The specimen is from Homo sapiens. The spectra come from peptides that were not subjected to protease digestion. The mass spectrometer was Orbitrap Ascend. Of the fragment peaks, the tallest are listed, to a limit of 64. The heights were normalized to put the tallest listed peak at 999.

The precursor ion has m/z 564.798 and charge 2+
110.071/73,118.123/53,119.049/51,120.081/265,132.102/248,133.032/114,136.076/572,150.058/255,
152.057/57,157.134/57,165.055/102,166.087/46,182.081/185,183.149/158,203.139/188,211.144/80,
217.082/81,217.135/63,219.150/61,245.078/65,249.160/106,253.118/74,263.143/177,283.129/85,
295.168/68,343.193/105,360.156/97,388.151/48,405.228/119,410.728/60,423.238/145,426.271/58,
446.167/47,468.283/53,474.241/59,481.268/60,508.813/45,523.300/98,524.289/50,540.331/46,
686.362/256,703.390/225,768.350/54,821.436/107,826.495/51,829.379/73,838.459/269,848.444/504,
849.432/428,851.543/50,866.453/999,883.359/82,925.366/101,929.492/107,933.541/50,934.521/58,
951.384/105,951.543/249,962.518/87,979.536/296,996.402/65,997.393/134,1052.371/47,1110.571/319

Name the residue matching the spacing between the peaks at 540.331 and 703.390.
The observed gap, 163.059, agrees with the residue mass of tyrosine (Y), 163.063.

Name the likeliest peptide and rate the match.
QAARIYYIM
Certainty: almost certain, 99%

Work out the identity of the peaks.
136.076,imm(Y)
150.058,y1
263.143,y2
343.193,b6-H2O 2+
481.268,b8-H2O 2+
523.300,b5-NH3
540.331,b5
686.362,b6-NH3
703.390,b6
838.459,a7
848.444,b7-H2O
849.432,b7-NH3
866.453,b7
929.492,y7
951.543,a8
962.518,b8-NH3
979.536,b8